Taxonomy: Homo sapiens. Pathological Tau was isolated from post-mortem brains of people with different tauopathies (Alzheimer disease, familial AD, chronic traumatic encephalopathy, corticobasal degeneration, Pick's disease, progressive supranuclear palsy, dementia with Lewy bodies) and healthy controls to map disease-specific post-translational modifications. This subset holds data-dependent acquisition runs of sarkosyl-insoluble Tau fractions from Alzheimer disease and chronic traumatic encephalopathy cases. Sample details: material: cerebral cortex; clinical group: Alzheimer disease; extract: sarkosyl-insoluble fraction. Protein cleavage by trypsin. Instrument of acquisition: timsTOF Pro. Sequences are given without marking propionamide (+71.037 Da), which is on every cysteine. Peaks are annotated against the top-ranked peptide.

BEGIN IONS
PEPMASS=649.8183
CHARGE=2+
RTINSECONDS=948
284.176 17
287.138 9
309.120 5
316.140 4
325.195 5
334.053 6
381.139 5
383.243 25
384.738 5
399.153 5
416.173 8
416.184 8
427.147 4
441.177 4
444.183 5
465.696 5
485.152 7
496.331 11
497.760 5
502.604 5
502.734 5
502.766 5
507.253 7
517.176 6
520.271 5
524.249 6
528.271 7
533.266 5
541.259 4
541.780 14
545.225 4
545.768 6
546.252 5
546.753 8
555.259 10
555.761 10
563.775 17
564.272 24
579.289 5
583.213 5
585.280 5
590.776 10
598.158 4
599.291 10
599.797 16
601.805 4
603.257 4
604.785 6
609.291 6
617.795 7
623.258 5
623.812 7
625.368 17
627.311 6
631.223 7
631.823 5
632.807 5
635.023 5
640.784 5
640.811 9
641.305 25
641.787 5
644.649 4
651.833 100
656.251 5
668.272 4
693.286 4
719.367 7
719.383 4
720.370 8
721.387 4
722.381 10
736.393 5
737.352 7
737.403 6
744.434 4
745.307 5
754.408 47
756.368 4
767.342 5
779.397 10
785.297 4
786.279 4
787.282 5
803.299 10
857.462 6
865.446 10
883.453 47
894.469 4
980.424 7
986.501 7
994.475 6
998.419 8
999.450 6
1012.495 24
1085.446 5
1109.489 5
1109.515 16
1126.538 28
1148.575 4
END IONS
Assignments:
284.18,y2 +HK
383.24,y3 +V
496.33,y4 +I
625.37,y5 +E
754.41,y6 +E
883.45,y7 +E
1012.50,y8 +E
1126.54,y9 +N
563.78,y9++
599.29,y10++ +A
287.14,b3 +TAN
416.17,b4 +E
545.23,b5 +E
803.30,b7 +EE
736.39,y6-H2O
865.45,y7-H2O
994.48,y8-H2O
1109.52,y9-NH3
555.26,y9-NH3++
590.78,y10-NH3++
399.15,b4-NH3
656.25,b6-H2O
785.30,b7-H2O
786.28,b7-NH3
998.42,b9-NH3
640.81,precursor-H2O++
641.31,precursor-NH3++
517.18,EEEE internal
555.76,y9-NH3++ M+1
Candidate sequences:
1. TANEEEEIVHK | 99%
Monoisotopic mass: 1297.6150 Da; Share of listed intensity explained: 44%; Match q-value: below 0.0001; Measured neutral mass: 1297.622 Da; Order not shown by the fragments: H10-K11